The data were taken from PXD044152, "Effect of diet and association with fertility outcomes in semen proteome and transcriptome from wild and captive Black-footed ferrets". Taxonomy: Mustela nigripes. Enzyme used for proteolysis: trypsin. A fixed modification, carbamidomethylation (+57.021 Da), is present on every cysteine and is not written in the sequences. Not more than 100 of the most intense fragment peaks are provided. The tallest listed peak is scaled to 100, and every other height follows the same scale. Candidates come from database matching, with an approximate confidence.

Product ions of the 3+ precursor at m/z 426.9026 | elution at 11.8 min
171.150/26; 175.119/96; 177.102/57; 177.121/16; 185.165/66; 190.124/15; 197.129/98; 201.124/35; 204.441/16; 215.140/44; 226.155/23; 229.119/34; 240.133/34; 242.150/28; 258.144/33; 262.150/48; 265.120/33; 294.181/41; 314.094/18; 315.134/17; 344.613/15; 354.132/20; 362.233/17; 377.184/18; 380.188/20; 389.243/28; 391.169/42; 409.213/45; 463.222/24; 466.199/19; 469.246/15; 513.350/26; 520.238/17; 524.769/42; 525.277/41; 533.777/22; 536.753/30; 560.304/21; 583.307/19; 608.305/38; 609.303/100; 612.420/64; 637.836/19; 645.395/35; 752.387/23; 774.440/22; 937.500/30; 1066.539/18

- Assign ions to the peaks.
  y3: 389.24
y5: 645.40
y6: 774.44
y7: 937.50
y7^2+: 469.25
y8: 1066.54
y8^2+: 533.78
y9^2+: 583.31
y2-H2O: 258.14
y8-H2O^2+: 524.77
a2: 185.17

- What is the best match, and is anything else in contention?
  IVEYEKQLEK
Confidence: almost certain
Competing matches: none in contention

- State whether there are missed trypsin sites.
  1 (after K6).

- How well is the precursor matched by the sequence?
  Using the theoretical m/z of 426.9028, one obtains an error of -0.6 ppm.